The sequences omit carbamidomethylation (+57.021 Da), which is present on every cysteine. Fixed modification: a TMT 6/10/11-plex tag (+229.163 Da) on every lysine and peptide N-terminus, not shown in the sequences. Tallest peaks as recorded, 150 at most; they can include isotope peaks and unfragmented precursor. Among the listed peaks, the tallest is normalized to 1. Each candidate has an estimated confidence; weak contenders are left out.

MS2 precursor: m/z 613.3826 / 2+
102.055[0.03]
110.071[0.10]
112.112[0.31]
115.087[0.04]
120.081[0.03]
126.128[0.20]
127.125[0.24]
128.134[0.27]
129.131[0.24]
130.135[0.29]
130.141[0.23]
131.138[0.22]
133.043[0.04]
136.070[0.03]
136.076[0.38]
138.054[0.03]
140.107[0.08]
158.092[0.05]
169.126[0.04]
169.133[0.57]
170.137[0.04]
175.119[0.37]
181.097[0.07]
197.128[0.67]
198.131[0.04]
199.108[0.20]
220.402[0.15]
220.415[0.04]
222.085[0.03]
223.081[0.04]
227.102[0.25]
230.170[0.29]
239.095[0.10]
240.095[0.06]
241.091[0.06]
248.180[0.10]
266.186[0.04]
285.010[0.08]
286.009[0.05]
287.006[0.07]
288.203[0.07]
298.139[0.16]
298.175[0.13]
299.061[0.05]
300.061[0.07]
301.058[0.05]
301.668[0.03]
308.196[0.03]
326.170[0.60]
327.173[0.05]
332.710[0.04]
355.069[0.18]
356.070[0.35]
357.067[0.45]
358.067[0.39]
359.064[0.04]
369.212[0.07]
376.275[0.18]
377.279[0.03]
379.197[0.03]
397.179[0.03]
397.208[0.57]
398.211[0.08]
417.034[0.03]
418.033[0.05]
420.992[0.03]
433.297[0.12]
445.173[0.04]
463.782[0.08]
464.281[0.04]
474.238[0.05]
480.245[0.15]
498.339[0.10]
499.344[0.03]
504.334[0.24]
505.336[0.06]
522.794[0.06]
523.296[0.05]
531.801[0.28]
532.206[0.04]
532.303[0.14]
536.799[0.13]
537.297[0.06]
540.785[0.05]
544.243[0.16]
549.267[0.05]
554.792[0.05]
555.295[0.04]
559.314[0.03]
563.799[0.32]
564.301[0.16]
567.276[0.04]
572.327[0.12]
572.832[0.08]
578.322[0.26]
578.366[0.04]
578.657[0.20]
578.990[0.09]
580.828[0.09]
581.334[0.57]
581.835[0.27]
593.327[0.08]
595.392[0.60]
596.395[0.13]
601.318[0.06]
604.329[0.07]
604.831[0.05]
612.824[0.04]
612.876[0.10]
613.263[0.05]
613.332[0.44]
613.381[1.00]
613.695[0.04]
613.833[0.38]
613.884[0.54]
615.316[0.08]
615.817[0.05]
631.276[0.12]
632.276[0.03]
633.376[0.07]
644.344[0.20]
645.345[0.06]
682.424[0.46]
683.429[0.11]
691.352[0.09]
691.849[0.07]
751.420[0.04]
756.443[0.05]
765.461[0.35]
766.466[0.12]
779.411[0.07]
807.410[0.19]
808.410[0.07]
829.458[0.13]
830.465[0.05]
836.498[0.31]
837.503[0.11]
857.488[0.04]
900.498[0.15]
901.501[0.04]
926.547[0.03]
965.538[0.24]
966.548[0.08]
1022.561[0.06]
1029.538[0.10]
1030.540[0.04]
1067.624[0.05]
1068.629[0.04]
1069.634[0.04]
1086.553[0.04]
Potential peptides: {"SGYTLVK": "45%"}
Precursor neutral mass: 1224.751 Da
Matched peaks: 376.275 = y1 +K, 751.420 = b5, 613.381 = parent(2+), 136.076 = imm Y, 230.170 = intact tag, 126.128 = tag reporter, 127.125 = tag reporter, 128.134 = tag reporter, 129.131 = tag reporter, 130.135 = tag reporter, 130.141 = tag reporter, 131.138 = tag reporter, 377.279 = y1 isotope, 613.884 = parent(2+) isotope

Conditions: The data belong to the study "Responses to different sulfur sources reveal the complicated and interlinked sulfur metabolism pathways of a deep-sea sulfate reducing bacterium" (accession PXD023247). organism=Oceanidesulfovibrio marinus. Conditions of this sample: run type: fraction series; strain: CS1; material: cells. The peptides result from digestion with trypsin. Acquired on Q Exactive Plus with HCD.